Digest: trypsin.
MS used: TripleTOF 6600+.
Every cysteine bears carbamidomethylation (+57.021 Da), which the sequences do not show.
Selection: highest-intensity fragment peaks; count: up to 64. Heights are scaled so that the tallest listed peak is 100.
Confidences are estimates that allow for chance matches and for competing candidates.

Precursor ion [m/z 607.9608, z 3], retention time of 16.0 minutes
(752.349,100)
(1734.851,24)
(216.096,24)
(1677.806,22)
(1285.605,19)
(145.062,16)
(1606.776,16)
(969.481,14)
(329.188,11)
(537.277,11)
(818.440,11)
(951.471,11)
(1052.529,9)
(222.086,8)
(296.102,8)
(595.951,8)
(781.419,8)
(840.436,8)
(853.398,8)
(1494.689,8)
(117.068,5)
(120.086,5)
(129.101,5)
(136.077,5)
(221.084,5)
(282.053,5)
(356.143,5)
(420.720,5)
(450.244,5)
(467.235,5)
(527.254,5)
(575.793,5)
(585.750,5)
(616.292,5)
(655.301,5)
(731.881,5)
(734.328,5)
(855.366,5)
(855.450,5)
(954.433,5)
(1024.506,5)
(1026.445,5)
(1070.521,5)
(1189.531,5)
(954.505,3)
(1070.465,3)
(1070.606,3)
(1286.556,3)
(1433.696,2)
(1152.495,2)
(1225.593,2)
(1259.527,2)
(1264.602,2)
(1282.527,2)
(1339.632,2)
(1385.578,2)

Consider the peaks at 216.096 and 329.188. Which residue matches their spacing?
Observed difference: 113.092. Matching residue: leucine or isoleucine (L/I). Residue mass: 113.084.

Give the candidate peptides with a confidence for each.
SGAIAHPSFTTPEEYSK (99%)

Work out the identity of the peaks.
- y6, 752.349
- y16, 1734.851
- b3, 216.096
- y15, 1677.806
- y11, 1285.605
- b2, 145.062
- y14, 1606.776
- b10, 969.481
- b4, 329.188
- b6, 537.277
- b10-H2O, 951.471
- b11-H2O, 1052.529
- y7, 853.398
- y1-H2O, 129.101
- Y immonium, 136.077
- y5, 655.301
- y6-H2O, 734.328
- y8, 954.433
- b11, 1070.521